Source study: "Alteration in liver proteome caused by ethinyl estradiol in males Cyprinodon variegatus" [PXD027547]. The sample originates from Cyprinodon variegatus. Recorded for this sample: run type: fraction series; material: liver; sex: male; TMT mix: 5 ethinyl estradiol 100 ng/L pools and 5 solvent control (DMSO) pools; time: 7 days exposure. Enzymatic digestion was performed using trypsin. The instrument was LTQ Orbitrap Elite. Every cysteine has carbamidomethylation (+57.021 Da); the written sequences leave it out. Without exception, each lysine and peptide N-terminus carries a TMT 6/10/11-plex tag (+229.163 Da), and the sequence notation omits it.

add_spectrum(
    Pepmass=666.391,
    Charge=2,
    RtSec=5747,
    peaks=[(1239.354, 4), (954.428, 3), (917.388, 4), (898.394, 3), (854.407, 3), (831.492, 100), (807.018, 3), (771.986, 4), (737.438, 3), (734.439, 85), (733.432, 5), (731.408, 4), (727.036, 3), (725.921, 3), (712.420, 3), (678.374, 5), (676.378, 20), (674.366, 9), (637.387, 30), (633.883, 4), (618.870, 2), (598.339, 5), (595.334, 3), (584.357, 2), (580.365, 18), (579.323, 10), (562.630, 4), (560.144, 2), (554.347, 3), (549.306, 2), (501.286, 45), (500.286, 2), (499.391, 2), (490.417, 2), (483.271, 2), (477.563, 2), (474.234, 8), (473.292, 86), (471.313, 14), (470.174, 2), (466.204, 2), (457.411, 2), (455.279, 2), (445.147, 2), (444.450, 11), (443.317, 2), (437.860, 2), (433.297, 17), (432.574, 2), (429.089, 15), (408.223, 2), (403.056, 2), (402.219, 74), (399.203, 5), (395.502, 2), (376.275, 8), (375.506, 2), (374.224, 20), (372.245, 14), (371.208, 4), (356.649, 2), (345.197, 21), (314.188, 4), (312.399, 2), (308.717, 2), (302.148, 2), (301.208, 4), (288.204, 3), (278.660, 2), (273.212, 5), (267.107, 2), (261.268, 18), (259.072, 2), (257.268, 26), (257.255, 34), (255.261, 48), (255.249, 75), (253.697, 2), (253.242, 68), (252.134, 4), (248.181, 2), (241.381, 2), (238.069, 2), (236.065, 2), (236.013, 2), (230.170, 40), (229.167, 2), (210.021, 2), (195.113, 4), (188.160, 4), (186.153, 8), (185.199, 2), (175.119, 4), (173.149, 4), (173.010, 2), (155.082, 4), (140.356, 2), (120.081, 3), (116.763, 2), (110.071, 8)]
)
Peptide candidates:
1. DGVPPGFGK (prob. 0.99)
PTMs: only the fixed ones; Formula: C56[13C]8H100N12[15N]2O16; Calculated monoisotopic mass: 1330.7651 Da; Precursor neutral mass: 1330.767 Da
Interpreted peaks: Imm-F = 120.081, int(PG) = 155.082, int(PP) = 195.113, cleaved tag = 230.170, int(PPG) = 252.134, int(PGF) = 302.148, b1+ = 345.197, a2+ = 374.224, y1+ = 376.275, int(PPGF) = 399.203, b2+ = 402.219, y2+ = 433.297, a3+ = 473.292, b3-H2O+ = 483.271, b3+ = 501.286, y3+ = 580.365, b4+ = 598.339, y4+ = 637.387, y5+ = 734.439, y6+ = 831.492